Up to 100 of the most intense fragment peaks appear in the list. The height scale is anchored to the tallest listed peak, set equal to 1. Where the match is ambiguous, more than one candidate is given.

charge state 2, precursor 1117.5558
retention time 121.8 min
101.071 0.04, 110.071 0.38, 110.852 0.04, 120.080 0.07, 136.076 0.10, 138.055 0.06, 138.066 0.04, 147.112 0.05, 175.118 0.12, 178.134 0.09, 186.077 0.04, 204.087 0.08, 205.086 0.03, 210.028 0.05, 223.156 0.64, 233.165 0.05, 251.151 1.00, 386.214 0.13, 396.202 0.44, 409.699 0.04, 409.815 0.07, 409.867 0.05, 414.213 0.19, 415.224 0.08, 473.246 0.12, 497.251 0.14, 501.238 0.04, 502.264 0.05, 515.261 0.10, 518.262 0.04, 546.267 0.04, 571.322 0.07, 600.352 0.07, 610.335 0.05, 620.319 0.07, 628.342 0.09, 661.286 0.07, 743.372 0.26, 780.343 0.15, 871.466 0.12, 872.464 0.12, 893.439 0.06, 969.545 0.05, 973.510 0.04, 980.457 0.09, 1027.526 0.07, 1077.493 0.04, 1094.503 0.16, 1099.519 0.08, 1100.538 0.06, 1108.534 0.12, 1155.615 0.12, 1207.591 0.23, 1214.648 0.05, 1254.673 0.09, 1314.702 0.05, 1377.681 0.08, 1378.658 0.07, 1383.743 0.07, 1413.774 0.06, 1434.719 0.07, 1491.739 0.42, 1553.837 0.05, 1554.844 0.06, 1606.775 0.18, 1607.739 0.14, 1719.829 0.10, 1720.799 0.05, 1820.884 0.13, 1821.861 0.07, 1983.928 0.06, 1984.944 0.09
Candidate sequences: {"HLYTLDGGGIINSLC(+57.02)FSPNR": "secure"}
Molecular formula: C98H152N28O30S
Monoisotopic mass: 2233.0950 Da
Intensity explained: 72%
Cleavages seen: 16 of 19
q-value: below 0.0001
Source protein: Small ribosomal subunit protein RACK1 (DPMN_025472, A0A9D4LPD0)
Location: 222-241
Fragment ions: 110.071 = imm H, 120.080 = imm F, 136.076 = imm Y, 175.118 = y1, 223.156 = a2, 251.151 = b2, 386.214 = y3, 396.202 = b3-H2O, 414.213 = b3, 473.246 = y4, 497.251 = b4-H2O, 515.261 = b4, 600.352 = a5, 610.335 = b5-H2O, 620.319 = y5, 628.342 = b5, 743.372 = b6, 780.343 = y6, 893.439 = y7, 980.457 = y8, 1027.526 = b10, 1077.493 = y9-NH3, 1094.503 = y9, 1108.534 = p-H2O²⁺, 1207.591 = y10, 1254.673 = b12, 1377.681 = y12, 1434.719 = y13, 1491.739 = y14, 1606.775 = y15, 1719.829 = y16, 1820.884 = y17, 1983.928 = y18, 1984.944 = y18 M+1

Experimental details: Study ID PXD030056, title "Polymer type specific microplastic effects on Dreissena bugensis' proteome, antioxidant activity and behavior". The biological source of the sample is Dreissena rostriformis bugensis. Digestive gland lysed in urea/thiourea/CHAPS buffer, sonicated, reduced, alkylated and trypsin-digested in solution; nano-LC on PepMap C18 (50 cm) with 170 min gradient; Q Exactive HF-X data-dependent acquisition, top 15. The proteins underwent trypsin digestion. Mass spectrometer: Q Exactive HF-X.